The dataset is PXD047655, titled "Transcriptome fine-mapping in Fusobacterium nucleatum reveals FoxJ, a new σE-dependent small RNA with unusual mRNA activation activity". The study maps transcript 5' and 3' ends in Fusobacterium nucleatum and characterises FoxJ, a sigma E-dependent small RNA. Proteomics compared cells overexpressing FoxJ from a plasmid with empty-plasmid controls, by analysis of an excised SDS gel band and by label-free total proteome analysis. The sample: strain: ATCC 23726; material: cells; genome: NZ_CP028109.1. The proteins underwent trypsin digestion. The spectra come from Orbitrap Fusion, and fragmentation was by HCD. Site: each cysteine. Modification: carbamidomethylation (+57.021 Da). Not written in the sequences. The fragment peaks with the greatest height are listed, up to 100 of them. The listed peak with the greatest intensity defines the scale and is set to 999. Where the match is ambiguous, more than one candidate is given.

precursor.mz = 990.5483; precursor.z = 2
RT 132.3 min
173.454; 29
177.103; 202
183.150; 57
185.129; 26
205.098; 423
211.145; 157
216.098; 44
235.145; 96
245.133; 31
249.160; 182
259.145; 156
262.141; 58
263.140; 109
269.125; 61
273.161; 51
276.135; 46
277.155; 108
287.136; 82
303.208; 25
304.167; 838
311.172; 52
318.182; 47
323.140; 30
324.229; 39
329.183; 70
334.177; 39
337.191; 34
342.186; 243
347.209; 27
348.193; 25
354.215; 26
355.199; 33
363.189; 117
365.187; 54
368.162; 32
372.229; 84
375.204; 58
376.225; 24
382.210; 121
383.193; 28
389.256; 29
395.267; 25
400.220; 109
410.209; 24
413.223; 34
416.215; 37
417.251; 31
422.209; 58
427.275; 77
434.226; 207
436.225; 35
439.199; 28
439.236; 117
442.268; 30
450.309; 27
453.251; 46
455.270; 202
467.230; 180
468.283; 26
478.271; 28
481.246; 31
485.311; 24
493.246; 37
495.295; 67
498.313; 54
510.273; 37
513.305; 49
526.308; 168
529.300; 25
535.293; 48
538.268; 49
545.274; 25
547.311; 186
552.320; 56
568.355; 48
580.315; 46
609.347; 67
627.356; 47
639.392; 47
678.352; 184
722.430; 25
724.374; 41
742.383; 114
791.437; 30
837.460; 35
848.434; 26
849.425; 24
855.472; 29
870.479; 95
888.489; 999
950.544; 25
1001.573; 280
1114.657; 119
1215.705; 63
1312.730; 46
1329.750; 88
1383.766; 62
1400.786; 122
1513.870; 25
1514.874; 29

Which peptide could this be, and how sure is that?
1) GFVYIANTIIPLMLATDK [0.99]

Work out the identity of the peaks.
y8 at 888.489, b3 at 304.167, b2 at 205.098, y9 at 1001.573, internal-PLM at 342.186, y4 at 434.226, a2 at 177.103, internal-IPLM at 455.270, y5 at 547.311, y6 at 678.352, internal-YI-CO at 249.160, b4 at 467.230, internal-PLMLA at 526.308, internal-IP at 211.145, y13 at 1400.786, y10 at 1114.657, a4 at 439.236, y3 at 363.189, internal-VY at 263.140, internal-IANT at 400.220, internal-YI at 277.155, internal-VY-CO at 235.145, y8-H2O at 870.479, y12 at 1329.750, internal-ANT at 287.136, internal-NTI at 329.183, y11 at 1215.705, y13-NH3 at 1383.766, internal-ANT-H2O at 269.125, y2 at 262.141, internal-IP-CO at 183.150, a5 at 552.320, internal-NTI-H2O at 311.172, internal-PLMLAT at 627.356, b5 at 580.315, y12-NH3 at 1312.730, internal-NT at 216.098, internal-IIP at 324.229, y4-H2O at 416.215, internal-LM at 245.133, y7 at 791.437, internal-NTII at 442.268, y14 isotope at 1514.874, internal-IA at 185.129, b8-H2O at 848.434, internal-YIA at 348.193, y5-H2O at 529.300, y14 at 1513.870, internal-FVY at 410.209, b8-NH3 at 849.425, internal-VYI at 376.225

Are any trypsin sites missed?
No.